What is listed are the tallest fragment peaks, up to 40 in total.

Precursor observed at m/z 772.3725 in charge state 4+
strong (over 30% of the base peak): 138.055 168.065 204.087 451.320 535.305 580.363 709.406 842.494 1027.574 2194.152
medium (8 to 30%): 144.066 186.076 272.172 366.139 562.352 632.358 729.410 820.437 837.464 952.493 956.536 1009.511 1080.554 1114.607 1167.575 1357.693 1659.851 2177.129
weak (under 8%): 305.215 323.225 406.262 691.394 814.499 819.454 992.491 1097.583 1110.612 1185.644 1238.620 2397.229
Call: [TMTpro]-TEPPLN[Glycan:HexNAc2Hex3]ASAGDQEEK[TMTpro]
Est. probability: 90%
Molecular formula: C115[13C]14H210N22[15N]4O59
Theoretical neutral mass: 3085.4583 Da
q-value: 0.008
Protein: Hypoxia up-regulated protein 1 (Hyou1, Q63617)
Location: 926-940
Protein's organism: Rattus norvegicus
Precursor neutral mass: 3085.461 Da
Explained peaks:
mz,ion
138.06,HexNAc fragment oxonium
144.07,HexNAc fragment oxonium
168.07,HexNAc-2H2O oxonium
186.08,HexNAc-H2O oxonium
204.09,HexNAc oxonium
305.22,whole tag
366.14,HexHexNAc oxonium
406.26,b1
451.32,y1
535.31,b2
562.35,y2-H2O
580.36,y2
632.36,b3
691.39,y3-H2O
709.41,y3
729.41,b4
814.50,a5
819.45,y4-H2O
820.44,y4-NH3
837.46,y4
842.49,b5
952.49,y5
956.54,b6
992.49,y6-NH3
1009.51,y6
1027.57,b7
1080.55,y7
1097.58,b8-NH3
1114.61,b8
1167.58,y8
1185.64,b9
1238.62,y9
1357.69,b11
1659.85,y13
2194.15,Y0
2397.23,Y1

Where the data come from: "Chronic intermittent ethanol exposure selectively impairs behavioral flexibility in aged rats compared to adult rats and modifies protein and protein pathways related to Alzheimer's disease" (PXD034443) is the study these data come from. This sample is of Rattus norvegicus origin. Sample conditions: material: hippocampus; time: aged (70 weeks old at start); tmt mix: ethanol gavage and water gavage rats; fraction: 11. enzyme=trypsin. The instrument in this experiment was Q Exactive HF.